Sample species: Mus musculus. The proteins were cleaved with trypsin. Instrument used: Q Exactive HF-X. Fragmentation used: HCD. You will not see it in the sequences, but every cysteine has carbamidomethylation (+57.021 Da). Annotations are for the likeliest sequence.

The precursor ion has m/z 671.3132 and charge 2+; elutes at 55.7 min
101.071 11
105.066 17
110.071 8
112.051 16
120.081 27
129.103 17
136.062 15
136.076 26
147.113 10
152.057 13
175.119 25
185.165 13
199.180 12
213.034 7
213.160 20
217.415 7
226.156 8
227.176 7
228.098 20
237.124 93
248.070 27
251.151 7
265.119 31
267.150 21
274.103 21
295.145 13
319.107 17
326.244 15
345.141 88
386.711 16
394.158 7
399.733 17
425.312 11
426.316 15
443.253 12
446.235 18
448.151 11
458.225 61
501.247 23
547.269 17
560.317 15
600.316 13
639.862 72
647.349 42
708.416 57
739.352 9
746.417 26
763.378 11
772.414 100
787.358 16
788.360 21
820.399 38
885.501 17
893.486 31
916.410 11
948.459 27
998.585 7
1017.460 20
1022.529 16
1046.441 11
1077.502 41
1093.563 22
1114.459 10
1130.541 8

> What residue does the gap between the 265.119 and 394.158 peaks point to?
The residue mass of glutamate (E) is 129.043, which matches the gap of 129.039.

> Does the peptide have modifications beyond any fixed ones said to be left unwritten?
None.

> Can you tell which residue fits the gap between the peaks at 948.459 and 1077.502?
For a gap of 129.043, the match is glutamate (E), with residue mass 129.043.

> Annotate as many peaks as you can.
175.119: y1, 501.247: y3, 600.316: y4, 763.378: y5, 820.399: y6, 948.459: y7, 1077.502: y8, 265.119: b2, 394.158: b3, 237.124: a2, 101.071: immonium Q, 136.076: immonium Y

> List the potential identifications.
TYEQGYVYYR (confidence 0.99)
Looks chimeric with: SCAEFVSGSQLR/2 at m/z 670.82, with 248.070: b2, 319.107: b3, 448.151: b4, 560.317: y5, 647.349: y6, 746.417: y7, 893.486: y8, 1022.529: y9, 1093.563: y10